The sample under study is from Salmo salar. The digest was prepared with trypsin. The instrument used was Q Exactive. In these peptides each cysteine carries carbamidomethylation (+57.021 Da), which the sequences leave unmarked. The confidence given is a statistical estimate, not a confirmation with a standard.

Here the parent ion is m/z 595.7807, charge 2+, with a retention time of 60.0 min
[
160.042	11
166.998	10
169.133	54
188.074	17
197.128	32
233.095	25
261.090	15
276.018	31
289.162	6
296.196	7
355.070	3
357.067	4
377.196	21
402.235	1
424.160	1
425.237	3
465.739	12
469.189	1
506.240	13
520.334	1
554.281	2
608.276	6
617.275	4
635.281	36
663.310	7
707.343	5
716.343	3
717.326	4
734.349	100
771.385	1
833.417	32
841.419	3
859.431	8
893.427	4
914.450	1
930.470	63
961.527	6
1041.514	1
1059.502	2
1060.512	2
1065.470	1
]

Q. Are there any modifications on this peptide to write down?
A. Nope.

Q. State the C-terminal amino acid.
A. Alanine (A).

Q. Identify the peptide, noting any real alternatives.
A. MEPVVEEMRA
Confidence: confident, 99%

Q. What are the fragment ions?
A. 734.349 (y6), 930.470 (y8), 169.133 (int PV-CO), 635.281 (y5), 197.128 (int PV), 833.417 (y7), 233.095 (a2), 377.196 (y3), 261.090 (b2), 506.240 (y4), 465.739 (y8 2+), 296.196 (int PVV), 617.275 (y5-H2O), 717.326 (y6-NH3), 425.237 (int EPVV), 716.343 (y6-H2O), 554.281 (int PVVEE)

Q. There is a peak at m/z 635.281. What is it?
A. For m/z 635.281, the assignment is y5: the last 5 residues (EEMRA), charge 1+.

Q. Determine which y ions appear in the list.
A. y3, y4, y5, y6, y7 and y8.

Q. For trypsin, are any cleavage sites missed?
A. Missed cleavages: 1; C-terminal to R9.